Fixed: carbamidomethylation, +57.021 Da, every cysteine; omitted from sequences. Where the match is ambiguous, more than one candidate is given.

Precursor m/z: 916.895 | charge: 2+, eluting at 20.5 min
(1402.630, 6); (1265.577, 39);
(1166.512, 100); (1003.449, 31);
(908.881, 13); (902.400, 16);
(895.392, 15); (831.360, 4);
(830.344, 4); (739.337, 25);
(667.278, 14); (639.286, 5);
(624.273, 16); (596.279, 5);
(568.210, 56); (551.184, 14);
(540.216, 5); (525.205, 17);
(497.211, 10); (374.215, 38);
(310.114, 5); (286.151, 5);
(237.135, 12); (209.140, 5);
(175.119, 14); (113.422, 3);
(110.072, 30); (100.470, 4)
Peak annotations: 175.119: y1 | 374.215: y3 | 739.337: y6 | 902.400: y7 | 1003.449: y8 | 1166.512: y9 | 1265.577: y10 | 1402.630: y11 | 831.360: y14++ | 568.210: b6 | 667.278: b7 | 830.344: b8 | 286.151: y2-NH3 | 540.216: a6 | 639.286: a7 | 209.140: int HV-CO | 237.135: int HV | 310.114: int GDH | 110.072: imm H
What it could be:
* [Carbamyl]-GASGDHVYTYSYDAQR, probability 85%
Mods: carbamylation on the N-terminus | Elemental formula: C78H109N23O29 | Monoisotopic mass: 1831.7762 Da | Matched intensity: 81% | Backbone bonds with an ion: 9 of 15 | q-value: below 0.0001 | Order not fixed by the main ion series: G1-A2, S3-D5, S11-D13, A14-Q15

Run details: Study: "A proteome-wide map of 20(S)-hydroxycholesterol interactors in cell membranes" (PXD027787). In terms of species, the sample is from Mus musculus. A biotinylated, photoreactive chemoproteomics probe mimicking the osteogenic oxysterol 20(S)-hydroxycholesterol was used to map its protein interactors in membranes of living mouse fibroblasts. Probe pulldowns with competition by 20(S)-hydroxycholesterol and related sterols were quantified by TMT multiplexing or label-free analysis. Experimental condition: strain: NIH3T3; material: cell lysate; extract: biotinylated 20(S)-hydroxycholesterol probe pulldown. The proteins underwent trypsin digestion. Fragmentation used: HCD.